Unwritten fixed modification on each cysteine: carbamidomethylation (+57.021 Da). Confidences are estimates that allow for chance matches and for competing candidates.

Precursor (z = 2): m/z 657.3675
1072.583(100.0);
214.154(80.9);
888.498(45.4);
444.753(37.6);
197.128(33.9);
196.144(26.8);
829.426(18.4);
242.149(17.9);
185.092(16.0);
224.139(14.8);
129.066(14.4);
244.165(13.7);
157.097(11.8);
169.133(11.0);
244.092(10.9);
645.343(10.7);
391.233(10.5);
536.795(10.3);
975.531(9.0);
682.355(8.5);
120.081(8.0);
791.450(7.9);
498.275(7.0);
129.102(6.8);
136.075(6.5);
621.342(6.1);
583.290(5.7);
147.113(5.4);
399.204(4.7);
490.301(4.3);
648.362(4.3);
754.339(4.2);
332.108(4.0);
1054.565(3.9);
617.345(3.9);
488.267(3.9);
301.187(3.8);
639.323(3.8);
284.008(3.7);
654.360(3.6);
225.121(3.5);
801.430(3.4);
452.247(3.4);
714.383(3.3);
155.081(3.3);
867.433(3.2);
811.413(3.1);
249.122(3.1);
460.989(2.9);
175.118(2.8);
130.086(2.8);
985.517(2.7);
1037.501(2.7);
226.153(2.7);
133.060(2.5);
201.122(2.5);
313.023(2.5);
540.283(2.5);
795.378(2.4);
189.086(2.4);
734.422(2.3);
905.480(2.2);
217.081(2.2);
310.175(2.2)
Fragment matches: 1072.583 y10 | 214.154 a2 | 888.498 y8 | 444.753 y8^2 | 242.149 b2 | 185.092 int PS | 224.139 b2-18 | 244.165 y2 | 157.097 int PS-28 | 645.343 int PGLMVF | 391.233 y3 | 536.795 y10^2 | 975.531 y9 | 120.081 imm(F) | 791.450 y7 | 498.275 int PGLMV | 129.102 y1-18 | 621.342 y5 | 583.290 int PSPGLM | 147.113 y1 | 399.204 int PGLM | 490.301 y4 | 648.362 precursor-18^2 | 1054.565 y10-18 | 488.267 y9^2 | 225.121 b2-17 | 452.247 int PSPGL | 155.081 int PG | 130.086 y1-17 | 226.153 y2-18 | 734.422 y6 | 905.480 b9-18
Peptide candidates:
1. QIPSPGLMVFPK | firm, 99%
Mods: none
Precursor mass error: -0.7 ppm
Intensity explained: 70%
Bond coverage: 10 of 11
Organism: Homo sapiens
Measured neutral mass: 1312.720 Da

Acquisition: The sample was obtained from Homo sapiens. The fragmentation method was HCD.